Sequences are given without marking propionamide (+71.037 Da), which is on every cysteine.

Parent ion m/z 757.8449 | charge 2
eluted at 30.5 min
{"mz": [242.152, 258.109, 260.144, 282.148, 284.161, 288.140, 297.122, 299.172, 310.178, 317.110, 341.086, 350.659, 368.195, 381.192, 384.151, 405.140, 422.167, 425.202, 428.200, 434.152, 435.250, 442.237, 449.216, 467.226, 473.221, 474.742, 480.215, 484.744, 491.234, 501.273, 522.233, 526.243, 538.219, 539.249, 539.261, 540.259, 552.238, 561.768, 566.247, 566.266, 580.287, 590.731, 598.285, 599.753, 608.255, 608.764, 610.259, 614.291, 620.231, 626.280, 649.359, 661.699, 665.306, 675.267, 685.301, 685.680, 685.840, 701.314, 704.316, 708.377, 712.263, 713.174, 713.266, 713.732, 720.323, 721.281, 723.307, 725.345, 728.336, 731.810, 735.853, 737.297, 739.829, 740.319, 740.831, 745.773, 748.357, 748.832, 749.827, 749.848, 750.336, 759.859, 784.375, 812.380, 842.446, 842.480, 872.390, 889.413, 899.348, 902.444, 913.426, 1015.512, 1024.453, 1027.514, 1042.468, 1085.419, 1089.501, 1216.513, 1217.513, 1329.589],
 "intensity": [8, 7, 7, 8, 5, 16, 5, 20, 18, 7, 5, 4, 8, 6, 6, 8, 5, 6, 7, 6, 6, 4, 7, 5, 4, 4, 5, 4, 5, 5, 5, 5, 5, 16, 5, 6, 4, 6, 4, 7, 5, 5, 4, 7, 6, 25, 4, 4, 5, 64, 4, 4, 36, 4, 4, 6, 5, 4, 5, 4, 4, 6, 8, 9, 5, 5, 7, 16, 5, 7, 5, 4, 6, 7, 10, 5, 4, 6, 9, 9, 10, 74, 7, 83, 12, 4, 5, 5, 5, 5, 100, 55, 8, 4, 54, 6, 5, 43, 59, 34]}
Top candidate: GQLCETSVSNDYK
Estimated probability: 0.99
Runners-up: none
PTMs: only the fixed ones | Chemical formula: C62H99N17O25S | Intensity explained: 56% | Bonds covered: 10 of 12 | Organism: Homo sapiens | Observed mass: 1513.675 Da | Residues whose order the peaks leave open: G1-Q2, Y12-K13
Ions assigned: 242.152: int(QL); 260.144: int(LC-CO); 282.148: b3-NH3; 288.140: int(LC); 299.172: b3; 310.178: y2; 317.110: int(SND); 425.202: y3; 473.221: b4; 539.249: y4; 599.753: y10-H2O(2+); 608.764: y10(2+); 626.280: y5; 665.306: y11(2+); 685.301: b6-H2O; 720.323: y12-H2O(2+); 725.345: y6; 748.832: precursor-H2O(2+); 812.380: y7; 872.390: b8-NH3; 889.413: b8; 913.426: y8; 1024.453: y9-H2O; 1042.468: y9; 1216.513: y10; 1217.513: y10 M+1; 1329.589: y11

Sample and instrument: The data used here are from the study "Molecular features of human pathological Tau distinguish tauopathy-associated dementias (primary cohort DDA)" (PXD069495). Sample organism: Homo sapiens. Recorded for this sample: material: cerebral cortex; clinical group: Alzheimer disease; extract: sarkosyl-insoluble fraction. Digestion protease: trypsin. Mass spectrometer: timsTOF Pro.